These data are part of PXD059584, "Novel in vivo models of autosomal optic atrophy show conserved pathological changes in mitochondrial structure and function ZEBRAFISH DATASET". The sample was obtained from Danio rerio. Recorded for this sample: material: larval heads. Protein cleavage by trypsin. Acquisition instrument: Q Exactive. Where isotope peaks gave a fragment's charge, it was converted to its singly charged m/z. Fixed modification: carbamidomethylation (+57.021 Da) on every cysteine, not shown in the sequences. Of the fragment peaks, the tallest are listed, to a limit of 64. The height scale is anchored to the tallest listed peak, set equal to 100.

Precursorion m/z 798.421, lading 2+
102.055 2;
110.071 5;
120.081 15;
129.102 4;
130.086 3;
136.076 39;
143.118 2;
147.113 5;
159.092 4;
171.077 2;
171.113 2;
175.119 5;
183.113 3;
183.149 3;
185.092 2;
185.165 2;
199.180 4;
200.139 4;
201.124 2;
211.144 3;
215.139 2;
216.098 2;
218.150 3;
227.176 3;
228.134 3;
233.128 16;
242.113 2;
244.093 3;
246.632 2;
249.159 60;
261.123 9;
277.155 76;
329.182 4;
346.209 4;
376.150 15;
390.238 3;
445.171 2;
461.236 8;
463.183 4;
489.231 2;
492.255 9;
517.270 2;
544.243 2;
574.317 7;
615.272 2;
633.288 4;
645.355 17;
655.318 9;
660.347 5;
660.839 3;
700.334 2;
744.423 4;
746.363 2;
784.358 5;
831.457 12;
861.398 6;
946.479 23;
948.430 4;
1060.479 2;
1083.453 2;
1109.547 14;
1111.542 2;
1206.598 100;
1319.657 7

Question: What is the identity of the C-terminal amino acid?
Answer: Lysine, i.e. K.

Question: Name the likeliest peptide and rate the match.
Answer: YLLPYDSVALDQAK, very strong, 99%

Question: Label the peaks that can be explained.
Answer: 147.113: y1 +K, 218.150: y2 +A, 346.209: y3 +Q, 461.236: y4 +D, 574.317: y5 +L, 645.355: y6 +A, 744.423: y7 +V, 831.457: y8 +S, 946.479: y9 +D, 1109.547: y10 +Y, 1206.598: y11 +P, 660.347: y12^2 +L, 277.155: b2 +YL, 390.238: b3 +L, 129.102: y1-H2O, 130.086: y1-NH3, 200.139: y2-H2O, 201.124: y2-NH3, 329.182: y3-NH3, 249.159: a2, 143.118: int. VA-CO, 171.113: int. VA, 183.149: int. LP-CO, 199.180: int. LL-CO, 211.144: int. LP, 216.098: int. DQ-CO, 227.176: int. LL, 233.128: int. PY-CO, 244.093: int. DQ, 261.123: int. PY, 376.150: int. PYD, 463.183: int. PYDS, 489.231: int. LPYD, 633.288: int. PYDSVA, 136.076: immonium Y

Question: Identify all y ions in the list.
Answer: y1, y2, y3, y4, y5, y6, y7, y8, y9, y10, y11 and y12.

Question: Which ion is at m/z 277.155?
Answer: mz=277.155; ion=b2; description=the first 2 residues (YL), charge 1+

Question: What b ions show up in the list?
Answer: b2 and b3.

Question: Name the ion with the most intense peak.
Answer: Peak at m/z 1206.598, assigned y11: the last 11 residues (PYDSVALDQAK), charge 1+.